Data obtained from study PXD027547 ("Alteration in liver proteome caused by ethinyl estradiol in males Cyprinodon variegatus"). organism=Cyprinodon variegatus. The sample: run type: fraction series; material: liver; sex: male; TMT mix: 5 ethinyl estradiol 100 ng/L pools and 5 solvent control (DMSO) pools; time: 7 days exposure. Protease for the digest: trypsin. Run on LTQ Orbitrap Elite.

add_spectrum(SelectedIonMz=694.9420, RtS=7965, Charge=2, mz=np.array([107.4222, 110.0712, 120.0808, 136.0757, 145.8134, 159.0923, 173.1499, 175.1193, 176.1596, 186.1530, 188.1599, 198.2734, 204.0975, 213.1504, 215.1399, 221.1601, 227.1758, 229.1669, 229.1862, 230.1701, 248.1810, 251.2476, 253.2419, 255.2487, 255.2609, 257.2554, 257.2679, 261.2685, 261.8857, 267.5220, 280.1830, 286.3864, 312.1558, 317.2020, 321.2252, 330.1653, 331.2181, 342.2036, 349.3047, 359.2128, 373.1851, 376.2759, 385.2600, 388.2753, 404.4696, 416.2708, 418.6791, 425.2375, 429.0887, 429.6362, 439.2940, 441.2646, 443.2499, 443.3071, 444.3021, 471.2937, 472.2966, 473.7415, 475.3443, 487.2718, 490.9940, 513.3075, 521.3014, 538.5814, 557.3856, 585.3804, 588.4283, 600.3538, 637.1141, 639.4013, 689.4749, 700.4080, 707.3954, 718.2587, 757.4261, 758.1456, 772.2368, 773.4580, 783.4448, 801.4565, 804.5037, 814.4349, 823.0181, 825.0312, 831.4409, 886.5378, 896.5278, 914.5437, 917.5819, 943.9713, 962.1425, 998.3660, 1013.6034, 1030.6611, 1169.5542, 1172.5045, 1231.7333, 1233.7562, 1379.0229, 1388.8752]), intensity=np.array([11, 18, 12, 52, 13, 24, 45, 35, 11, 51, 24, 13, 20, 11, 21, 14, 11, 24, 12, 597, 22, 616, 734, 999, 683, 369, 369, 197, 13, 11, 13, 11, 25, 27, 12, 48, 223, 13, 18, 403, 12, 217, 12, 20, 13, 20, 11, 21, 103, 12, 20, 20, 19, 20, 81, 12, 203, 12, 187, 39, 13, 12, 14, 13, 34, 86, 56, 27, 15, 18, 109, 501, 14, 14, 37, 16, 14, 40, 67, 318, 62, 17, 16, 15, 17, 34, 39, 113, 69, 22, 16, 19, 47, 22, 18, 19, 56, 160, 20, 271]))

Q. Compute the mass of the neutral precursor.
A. That works out to 1387.869 Da: (m/z − 1.00728) × 2.

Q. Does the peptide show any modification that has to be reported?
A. Yes, a TMT 6/10/11-plex tag on the N-terminus and a TMT 6/10/11-plex tag on K8.

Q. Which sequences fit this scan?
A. [+229.1629]-ELLDTIVK[+229.1629] (very high)

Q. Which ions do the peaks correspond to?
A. 376.28 y1 | 475.34 y2 | 588.43 y3 | 689.47 y4 | 804.50 y5 | 917.58 y6 | 359.21 b1 | 472.30 b2 | 585.38 b3 | 700.41 b4 | 801.46 b5 | 914.54 b6 | 1013.60 b7 | 783.44 b5-H2O | 896.53 b6-H2O | 331.22 a1 | 444.30 a2 | 557.39 a3 | 773.46 a5 | 1388.88 p | 312.16 int(LDT-H2O) | 330.17 int(LDT) | 342.20 int(LLD) | 443.25 int(LLDT) | 230.17 whole tag

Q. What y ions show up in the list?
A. y1, y2, y3, y4, y5 and y6.